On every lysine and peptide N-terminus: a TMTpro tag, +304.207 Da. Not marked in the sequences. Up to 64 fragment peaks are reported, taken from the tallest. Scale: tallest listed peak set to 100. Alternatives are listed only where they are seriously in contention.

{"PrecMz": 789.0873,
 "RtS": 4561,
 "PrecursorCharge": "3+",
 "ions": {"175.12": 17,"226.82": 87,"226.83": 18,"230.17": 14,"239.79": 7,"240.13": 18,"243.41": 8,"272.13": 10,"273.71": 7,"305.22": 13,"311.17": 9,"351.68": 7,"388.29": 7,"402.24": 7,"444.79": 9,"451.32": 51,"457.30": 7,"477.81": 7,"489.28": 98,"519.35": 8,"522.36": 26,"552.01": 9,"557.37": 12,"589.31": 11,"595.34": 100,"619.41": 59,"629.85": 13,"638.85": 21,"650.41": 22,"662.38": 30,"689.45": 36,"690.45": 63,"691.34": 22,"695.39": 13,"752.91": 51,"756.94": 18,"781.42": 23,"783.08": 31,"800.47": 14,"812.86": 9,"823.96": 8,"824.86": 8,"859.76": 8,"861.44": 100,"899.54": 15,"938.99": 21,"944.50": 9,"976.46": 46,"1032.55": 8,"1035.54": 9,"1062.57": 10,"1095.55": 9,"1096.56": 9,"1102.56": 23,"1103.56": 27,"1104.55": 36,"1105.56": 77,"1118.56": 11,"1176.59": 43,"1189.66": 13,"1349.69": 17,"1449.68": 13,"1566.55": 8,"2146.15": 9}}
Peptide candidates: {"RIWGVTGDSLN[Deamidated]GLSDSLNR": "99%"}
Formula: C95[13C]7H166N28[15N]2O34
Monoisotopic mass: 2364.2358 Da
Precursor error: +1.8 ppm
Explained intensity: 45%
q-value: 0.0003
Stretches of unproven order: R1-V5, T6-D8, S14-D15, L17-N18
Fragment ions: 175.12 y1 | 402.24 y3 | 489.28 y4 | 691.34 y6 | 861.44 y8 | 976.46 y9 | 1176.59 y11 | 1449.68 y14 | 1189.66 b8 | 595.34 b8++ | 638.85 b9++ | 695.39 b10++ | 752.91 b11++ | 781.42 b12++ | 938.99 b15++ | 272.13 y2-NH3 | 557.37 b2-NH3 | 800.47 b4-NH3 | 899.54 b5-NH3 | 629.85 b9-H2O++ | 783.08 parent-H2O+++ | 305.22 cleaved tag

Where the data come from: The proteins underwent trypsin digestion. Instrument = Orbitrap Fusion Lumos.